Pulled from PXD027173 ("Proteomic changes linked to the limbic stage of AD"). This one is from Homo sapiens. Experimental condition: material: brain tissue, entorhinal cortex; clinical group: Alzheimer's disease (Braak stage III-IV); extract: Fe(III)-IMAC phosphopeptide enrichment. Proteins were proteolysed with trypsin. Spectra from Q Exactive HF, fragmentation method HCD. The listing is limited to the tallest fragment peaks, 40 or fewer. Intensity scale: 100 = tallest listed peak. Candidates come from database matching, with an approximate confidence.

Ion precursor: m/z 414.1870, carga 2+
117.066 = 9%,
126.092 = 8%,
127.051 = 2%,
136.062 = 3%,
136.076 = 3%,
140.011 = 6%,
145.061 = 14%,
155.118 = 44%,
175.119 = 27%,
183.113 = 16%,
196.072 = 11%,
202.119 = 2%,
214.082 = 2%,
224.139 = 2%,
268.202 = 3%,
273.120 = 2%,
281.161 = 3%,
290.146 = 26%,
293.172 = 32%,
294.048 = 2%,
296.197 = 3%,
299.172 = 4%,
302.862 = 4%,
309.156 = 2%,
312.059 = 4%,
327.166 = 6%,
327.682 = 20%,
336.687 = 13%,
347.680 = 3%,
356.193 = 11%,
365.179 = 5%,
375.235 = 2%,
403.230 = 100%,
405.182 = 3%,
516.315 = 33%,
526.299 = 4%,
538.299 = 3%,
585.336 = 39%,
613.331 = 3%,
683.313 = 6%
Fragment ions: 175.119 y1 +R, 290.146 y2 +D, 403.230 y3 +L, 516.315 y4 +L, 683.313 y5 +S(ph), 145.061 b2 +GS, 312.059 b3 +S(ph), 273.120 y2-NH3, 585.336 y5-H3PO4, 293.172 y5-H3PO4++, 336.687 y6-H3PO4++, 127.051 b2-H2O, 214.082 b3-H3PO4, 294.048 b3-H2O, 327.166 b4-H3PO4, 117.066 a2, 405.182 parent-H2O++
Shortlist:
1. GSS(ph)LLDR | confident, 98%
Mods: phosphorylation on S3
Molecular formula: C30H55N10O15P
Calculated mass: 826.3586 Da
Matched intensity: 66%
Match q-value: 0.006
Neutral mass: 826.359 Da
Residues whose order the peaks leave open: G1-S2